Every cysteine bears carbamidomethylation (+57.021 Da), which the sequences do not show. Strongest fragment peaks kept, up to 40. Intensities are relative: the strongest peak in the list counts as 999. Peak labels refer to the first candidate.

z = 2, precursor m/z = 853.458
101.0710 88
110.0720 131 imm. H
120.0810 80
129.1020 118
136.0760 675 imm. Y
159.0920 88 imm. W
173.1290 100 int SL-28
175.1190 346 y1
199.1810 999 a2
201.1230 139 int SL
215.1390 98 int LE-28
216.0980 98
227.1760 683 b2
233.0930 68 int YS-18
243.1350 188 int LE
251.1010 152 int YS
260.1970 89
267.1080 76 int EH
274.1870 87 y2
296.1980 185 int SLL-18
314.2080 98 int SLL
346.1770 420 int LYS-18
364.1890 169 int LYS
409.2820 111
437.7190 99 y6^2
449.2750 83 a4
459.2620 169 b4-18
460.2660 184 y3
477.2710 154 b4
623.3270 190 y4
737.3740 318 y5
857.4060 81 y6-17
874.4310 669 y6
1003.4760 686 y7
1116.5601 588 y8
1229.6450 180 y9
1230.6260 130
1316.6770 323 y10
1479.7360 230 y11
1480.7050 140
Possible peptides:
1. ILYSLLEHNYWVR (prob. 0.99)
Elemental formula: C82H120N20O20 | Calculated monoisotopic mass: 1704.8988 Da | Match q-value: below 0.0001 | Protein's organism: Neurospora crassa | Neutral mass: 1704.901 Da | Order not fixed by the main ion series: none

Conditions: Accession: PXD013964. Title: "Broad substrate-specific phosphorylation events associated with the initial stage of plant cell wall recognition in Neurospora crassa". Species: Neurospora crassa. Sample conditions: strain: FGSC 2489; genotype: wild type; medium: Vogel's salts, pre-grown on 2% sucrose; treatment: D-galacturonic acid + L-rhamnose; dose: 1 mM each; time: 2 minute. Digestion was done with trypsin. MS/MS acquired on Q Exactive.